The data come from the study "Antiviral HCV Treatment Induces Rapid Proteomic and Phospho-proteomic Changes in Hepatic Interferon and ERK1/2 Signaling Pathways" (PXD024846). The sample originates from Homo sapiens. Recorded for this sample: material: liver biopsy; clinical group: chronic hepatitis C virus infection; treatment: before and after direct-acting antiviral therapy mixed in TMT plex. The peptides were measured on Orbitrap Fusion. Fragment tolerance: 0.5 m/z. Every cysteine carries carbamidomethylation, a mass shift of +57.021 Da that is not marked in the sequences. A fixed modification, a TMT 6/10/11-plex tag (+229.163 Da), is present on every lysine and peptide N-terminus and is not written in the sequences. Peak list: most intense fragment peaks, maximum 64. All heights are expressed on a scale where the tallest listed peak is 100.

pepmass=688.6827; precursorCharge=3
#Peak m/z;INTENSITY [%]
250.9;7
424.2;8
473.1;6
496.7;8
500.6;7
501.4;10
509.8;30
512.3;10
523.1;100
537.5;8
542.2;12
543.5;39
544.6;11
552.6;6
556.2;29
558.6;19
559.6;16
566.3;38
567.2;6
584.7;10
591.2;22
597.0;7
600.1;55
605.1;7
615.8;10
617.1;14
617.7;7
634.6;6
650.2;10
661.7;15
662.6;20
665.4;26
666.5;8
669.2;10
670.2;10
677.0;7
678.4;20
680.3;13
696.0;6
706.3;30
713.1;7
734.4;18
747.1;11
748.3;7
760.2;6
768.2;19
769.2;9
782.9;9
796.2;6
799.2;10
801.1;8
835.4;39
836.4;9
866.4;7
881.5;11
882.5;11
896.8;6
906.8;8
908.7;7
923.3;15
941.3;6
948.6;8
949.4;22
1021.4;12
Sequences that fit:
  SAVS(+79.97)PDLHITPIYEGR	more likely than not
  S(+79.97)AVSPDLHITPIYEGR	less likely
The doubt is over which residue is modified.
Protein: Plakophilin-4 (PKP4, Q99569)
Protein positions: 403-418
Species: Homo sapiens
Neutral mass: 2063.026 Da
What each peak is, taking the likeliest candidate:
734.4: y6
835.4: y7
948.6: y8
543.5: y9^2
600.1: y10^2
706.3: y12^2
866.4: b6
558.6: b8^2
615.8: b9^2
556.2: b4-H3PO4
881.5: b7-H3PO4
509.8: b8-H3PO4^2
566.3: b9-H3PO4^2
617.1: b10-H3PO4^2
665.4: b11-H3PO4^2
896.8: b15-H3PO4^2
836.4: y7+i